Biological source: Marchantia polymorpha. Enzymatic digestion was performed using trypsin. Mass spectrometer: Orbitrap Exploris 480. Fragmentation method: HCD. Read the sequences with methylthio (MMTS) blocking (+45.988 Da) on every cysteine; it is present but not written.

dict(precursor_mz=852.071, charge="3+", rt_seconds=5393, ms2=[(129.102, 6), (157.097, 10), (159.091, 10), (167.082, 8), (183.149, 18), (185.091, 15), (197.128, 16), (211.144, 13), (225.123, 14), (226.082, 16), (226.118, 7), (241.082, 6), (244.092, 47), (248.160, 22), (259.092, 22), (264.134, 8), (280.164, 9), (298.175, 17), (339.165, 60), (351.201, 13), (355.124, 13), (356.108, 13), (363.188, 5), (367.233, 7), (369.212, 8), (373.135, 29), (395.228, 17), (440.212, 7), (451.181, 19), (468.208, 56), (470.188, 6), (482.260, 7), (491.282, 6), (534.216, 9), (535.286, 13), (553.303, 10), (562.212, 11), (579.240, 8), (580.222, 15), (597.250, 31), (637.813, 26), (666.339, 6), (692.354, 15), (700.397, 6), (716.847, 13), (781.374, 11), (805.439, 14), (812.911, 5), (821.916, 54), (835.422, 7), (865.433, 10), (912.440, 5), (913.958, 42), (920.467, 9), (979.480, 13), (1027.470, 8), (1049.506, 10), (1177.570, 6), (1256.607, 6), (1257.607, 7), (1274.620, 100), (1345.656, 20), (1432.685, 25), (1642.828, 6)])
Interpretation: [-17.0265]-QLNEEMPSPLSAPQEDISNKDTK
P(correct): 99%
Mods: cyclisation to pyroglutamate on the N-terminus; Monoisotopic mass: 2553.1905 Da; Bond coverage: 18 of 22; Protein: Uncharacterized protein (AXG93_773s1860, A0A176WCI0); Observed mass: 2553.191 Da; Residues whose order the peaks leave open: Q1-L2, P9-L10, S18-N19, T22-K23
Matched peaks: [(129.10, "y1-H2O+"), (157.10, "internal PS-CO"), (167.08, "internal PS-H2O"), (183.15, "internal PL-CO"), (185.09, "internal PS"), (197.13, "a2+"), (211.14, "internal PL"), (225.12, "b2+"), (226.08, "internal NE-H2O"), (226.12, "internal PQ"), (241.08, "internal EE-H2O"), (244.09, "internal NE"), (248.16, "y2+"), (259.09, "internal EE"), (280.16, "internal SPL-H2O"), (298.18, "internal SPL"), (339.17, "b3+"), (355.12, "internal NEE-H2O"), (363.19, "y3+"), (369.21, "internal PLSA"), (373.14, "internal NEE"), (395.23, "internal PSPL"), (440.21, "a4+"), (451.18, "b4-NH3+"), (468.21, "b4+"), (470.19, "internal PQED"), (482.26, "internal PSPLS"), (491.28, "y4+"), (579.24, "b5-H2O+"), (580.22, "b5-NH3+"), (597.25, "b5+"), (637.81, "y11++"), (692.35, "y6+"), (716.85, "y13++"), (805.44, "y7+"), (812.91, "y15-H2O++"), (821.92, "y15++"), (865.43, "y16++"), (913.96, "y17++"), (920.47, "y8+"), (979.48, "y18++"), (1049.51, "y9+"), (1177.57, "y10+"), (1256.61, "y11-H2O+"), (1257.61, "y11-H2O+ isotope"), (1274.62, "y11+"), (1345.66, "y12+"), (1432.69, "y13+"), (1642.83, "y15+")]